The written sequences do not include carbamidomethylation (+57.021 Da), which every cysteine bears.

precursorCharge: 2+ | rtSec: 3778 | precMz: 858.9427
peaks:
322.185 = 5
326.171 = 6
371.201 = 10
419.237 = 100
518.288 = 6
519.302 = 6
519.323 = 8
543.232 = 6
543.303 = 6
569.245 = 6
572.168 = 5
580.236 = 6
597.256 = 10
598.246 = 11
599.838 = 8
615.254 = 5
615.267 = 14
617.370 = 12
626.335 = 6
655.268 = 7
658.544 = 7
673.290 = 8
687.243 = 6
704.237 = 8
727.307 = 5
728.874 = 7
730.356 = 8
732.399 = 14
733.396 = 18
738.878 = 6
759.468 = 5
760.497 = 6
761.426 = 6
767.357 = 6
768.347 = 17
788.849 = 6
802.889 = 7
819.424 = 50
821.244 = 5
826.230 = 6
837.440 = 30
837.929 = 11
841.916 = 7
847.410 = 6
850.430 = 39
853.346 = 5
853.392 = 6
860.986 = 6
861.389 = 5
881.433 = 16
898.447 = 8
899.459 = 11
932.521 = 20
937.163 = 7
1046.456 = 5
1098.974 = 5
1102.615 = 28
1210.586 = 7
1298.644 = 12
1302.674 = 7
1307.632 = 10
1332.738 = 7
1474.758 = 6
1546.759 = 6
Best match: K[Carbamyl]AQDEGLLSDVVPFR
Confidence in the match: 85%
Chemical formula: C75H121N21O25
Error: -7.8 ppm
Cleavages seen: 9 of 14
Precursor neutral mass: 1715.871 Da
Order taken from the database: K1-A2, D4-E5, G6-L7, F14-R15
Matched peaks: 322.19 y2+, 371.20 b3+, 419.24 y3+, 543.30 y10-NH3++, 597.26 b5-H2O+, 598.25 b5-NH3+, 615.27 b5+, 617.37 y5+, 655.27 b6-NH3+, 728.87 y13-H2O++, 732.40 y6+, 767.36 b7-H2O+, 768.35 b7-NH3+, 819.42 y7+, 850.43 p-NH3++, 881.43 b8-NH3+, 898.45 b8+, 932.52 y8+, 1102.62 y10+, 1298.64 b12+, 1474.76 y13+

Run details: The sample: organism: Macaca fascicularis; material: sperm. Proteins were proteolysed with trypsin. Analysis was carried out on timsTOF Pro.